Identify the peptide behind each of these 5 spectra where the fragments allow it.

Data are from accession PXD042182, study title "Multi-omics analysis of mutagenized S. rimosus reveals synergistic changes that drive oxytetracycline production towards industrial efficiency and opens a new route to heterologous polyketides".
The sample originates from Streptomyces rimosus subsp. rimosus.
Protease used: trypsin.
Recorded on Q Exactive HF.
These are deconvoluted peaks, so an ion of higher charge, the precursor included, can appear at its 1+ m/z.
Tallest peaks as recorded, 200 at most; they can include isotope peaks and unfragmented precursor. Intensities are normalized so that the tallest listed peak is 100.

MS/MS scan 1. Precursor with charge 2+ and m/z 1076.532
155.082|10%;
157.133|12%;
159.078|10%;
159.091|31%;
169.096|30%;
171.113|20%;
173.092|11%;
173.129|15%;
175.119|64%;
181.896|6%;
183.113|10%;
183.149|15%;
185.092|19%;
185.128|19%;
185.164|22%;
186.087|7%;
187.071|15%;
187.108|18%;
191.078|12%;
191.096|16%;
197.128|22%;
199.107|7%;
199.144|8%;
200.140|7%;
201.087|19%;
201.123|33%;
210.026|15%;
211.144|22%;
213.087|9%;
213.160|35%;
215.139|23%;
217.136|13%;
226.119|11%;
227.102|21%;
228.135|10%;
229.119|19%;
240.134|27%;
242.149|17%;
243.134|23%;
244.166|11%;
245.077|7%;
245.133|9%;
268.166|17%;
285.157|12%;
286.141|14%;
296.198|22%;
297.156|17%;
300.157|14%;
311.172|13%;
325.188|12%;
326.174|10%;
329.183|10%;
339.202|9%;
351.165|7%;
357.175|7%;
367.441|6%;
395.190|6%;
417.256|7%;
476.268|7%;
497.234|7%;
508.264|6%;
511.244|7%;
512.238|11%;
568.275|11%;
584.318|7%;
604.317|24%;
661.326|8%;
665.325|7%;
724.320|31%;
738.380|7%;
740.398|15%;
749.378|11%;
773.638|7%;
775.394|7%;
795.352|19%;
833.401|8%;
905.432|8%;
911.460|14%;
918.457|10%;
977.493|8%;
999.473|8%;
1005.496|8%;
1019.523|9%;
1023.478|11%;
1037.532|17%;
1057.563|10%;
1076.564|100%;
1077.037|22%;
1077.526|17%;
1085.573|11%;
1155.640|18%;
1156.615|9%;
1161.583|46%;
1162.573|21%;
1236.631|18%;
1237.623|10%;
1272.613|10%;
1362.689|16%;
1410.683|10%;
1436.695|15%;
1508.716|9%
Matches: unidentified

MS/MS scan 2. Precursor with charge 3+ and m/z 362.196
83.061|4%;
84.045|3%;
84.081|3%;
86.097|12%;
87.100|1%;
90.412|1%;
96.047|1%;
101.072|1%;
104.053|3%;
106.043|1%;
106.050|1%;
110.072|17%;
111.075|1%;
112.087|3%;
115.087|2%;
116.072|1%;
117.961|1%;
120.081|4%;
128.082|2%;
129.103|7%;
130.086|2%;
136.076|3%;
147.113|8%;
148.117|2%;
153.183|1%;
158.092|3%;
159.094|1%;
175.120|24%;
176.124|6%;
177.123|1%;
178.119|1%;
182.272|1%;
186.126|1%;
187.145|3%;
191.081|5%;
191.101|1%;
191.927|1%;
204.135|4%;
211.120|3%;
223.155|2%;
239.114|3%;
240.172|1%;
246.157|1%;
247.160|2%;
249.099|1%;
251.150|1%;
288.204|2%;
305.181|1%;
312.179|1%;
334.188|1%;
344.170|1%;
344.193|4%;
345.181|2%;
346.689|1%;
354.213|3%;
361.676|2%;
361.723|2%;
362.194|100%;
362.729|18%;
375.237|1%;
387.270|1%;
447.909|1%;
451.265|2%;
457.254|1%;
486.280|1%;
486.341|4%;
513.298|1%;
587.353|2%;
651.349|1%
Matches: unidentified

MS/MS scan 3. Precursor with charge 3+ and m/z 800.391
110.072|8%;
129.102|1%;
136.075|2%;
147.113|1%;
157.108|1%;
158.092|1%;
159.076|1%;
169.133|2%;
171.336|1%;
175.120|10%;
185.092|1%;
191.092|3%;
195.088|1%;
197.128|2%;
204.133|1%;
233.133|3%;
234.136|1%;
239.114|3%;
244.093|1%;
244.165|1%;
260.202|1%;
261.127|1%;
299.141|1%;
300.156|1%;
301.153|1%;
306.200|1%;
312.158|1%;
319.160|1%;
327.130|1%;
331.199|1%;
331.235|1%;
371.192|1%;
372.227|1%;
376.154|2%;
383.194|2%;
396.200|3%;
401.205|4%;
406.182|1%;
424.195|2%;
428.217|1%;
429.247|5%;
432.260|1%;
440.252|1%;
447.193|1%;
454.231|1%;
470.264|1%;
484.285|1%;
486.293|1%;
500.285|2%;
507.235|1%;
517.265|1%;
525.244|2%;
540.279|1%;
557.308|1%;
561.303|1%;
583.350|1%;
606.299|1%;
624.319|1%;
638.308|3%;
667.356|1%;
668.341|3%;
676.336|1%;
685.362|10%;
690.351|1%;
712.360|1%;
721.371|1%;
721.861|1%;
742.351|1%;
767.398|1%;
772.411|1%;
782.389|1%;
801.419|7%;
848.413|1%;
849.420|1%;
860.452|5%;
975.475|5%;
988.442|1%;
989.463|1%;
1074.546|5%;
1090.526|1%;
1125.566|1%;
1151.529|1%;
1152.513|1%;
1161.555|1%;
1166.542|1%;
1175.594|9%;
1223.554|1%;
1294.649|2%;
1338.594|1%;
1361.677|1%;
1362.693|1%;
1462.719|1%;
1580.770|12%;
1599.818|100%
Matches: unidentified

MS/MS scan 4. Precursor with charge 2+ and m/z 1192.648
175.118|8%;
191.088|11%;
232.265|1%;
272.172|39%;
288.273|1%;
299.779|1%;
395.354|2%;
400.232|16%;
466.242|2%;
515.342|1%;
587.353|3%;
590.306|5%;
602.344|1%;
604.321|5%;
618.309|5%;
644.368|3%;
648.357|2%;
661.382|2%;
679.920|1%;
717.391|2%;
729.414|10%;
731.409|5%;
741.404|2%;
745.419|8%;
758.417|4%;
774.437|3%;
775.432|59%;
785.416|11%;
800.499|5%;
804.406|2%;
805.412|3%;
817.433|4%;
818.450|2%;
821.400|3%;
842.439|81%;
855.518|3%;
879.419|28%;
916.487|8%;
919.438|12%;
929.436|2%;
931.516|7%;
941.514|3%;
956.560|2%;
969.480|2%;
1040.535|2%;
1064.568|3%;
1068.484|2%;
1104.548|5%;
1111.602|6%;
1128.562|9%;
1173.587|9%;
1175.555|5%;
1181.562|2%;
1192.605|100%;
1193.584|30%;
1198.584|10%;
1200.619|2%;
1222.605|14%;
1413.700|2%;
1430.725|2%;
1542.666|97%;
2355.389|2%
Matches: no confident match

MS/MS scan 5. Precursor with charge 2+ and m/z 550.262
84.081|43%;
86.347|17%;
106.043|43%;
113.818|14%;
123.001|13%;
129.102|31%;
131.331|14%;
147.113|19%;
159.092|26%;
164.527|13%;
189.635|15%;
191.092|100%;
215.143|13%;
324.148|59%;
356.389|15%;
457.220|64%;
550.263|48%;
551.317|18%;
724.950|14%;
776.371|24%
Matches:
* WHEKNEEK, medium, 70%
* something else, very low, 30%
Peak assignments: y1 147.113 | y6 776.371 | y7 2+ 457.220 | b2 324.148 | y1-H2O 129.102 | p 2+ 550.263 | immonium K-NH3 84.081 | immonium W 159.092